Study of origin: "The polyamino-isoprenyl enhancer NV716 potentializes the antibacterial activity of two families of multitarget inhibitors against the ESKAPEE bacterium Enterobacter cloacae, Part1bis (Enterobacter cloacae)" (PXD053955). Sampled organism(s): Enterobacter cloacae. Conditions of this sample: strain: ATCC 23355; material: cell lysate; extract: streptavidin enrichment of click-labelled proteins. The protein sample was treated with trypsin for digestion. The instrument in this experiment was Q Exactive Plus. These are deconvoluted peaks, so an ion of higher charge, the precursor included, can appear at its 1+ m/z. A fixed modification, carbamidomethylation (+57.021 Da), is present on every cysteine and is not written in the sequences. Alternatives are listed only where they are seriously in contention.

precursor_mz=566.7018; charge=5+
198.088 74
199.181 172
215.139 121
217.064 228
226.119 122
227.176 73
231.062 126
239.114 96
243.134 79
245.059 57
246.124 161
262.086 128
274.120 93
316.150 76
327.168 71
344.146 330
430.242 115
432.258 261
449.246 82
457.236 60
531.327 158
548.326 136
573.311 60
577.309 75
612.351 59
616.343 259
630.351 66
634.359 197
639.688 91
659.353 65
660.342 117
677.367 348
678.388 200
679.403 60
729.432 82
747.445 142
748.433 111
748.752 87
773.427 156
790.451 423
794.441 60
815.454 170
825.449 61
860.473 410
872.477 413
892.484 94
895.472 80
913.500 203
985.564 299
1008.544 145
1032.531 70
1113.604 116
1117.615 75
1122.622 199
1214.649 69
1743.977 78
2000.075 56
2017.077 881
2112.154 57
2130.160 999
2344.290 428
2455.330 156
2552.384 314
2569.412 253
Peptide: [Acetyl]-MNTPTILTGDRPTGPLHLGHFVGSLR (prob. 99%)
Modified residues: acetylation on the N-terminus
Calculated mass: 2828.4756 Da
Organism: Enterobacter cloacae
Measured neutral mass: 2828.473 Da
Order taken from the database: M1-P4, T5-I6, T8-D10, P12-L16, G23-R26
Marked peaks:
internal-IL-CO	199.181
internal-TI	215.139
internal-IL	227.176
y4	432.258
y5	531.327
y6	678.388
y15^2+	794.441
y7	815.454
y8	872.477
y9	985.564
y21-NH3^2+	1113.604
y10	1122.622
y16	1743.977
y19-NH3	2000.075
y19	2017.077
y20-H2O	2112.154
y20	2130.160
y22	2344.290